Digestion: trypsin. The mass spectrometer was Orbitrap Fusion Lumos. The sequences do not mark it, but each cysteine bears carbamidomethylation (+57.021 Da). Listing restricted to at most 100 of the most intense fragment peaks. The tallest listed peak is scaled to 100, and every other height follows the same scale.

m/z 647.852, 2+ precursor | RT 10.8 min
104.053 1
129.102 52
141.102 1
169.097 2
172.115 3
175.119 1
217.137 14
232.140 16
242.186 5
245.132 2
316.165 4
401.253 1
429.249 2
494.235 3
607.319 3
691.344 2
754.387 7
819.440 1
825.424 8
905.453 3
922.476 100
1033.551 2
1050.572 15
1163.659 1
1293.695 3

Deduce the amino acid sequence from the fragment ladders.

For precursor m/z 647.852 and charge 2+: neutral mass 1293.689 Da.

y ladder, starting at 19.018 for water plus a proton, read from the C-terminus:
y1 175.119: +156.101 = R
y2 232.140: +57.021 = G
y4 494.235: +262.095 = a gap that fits D + F, or M + M (order open)
y5 607.319: +113.084 = L/I
y6 754.387: +147.068 = F
y7 825.424: +71.037 = A
y8 922.476: +97.052 = P
y9 1050.572: +128.096 = K
y10 1163.659: +113.087 = L/I
Between the last y ion and the whole peptide (MH+): 131.04 = M

What the steps support is MLKPAFL{262.095}GR; they leave the rest open. L = Leu or Ile.

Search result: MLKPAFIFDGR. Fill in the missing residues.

262.095: FD, 262.095 by calculation
Whole peptide: calculated 1293.690 Da, measured 1293.689.

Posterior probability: 99%
Assignments: 922.476 -> y8 | 232.140 -> y2 | 1050.572 -> y9 | 217.137 -> a2 | 825.424 -> y7 | 754.387 -> y6 | 242.186 -> int(LK) | 316.165 -> int(PAF) | 607.319 -> y5 | 494.235 -> y4 | 905.453 -> y8-NH3 | 169.097 -> int(PA) | 245.132 -> b2 | 1033.551 -> y9-NH3 | 429.249 -> int(PAFI) | 691.344 -> int(PAFIFD) | 175.119 -> y1 | 104.053 -> immonium M | 1163.659 -> y10 | 141.102 -> int(PA-CO)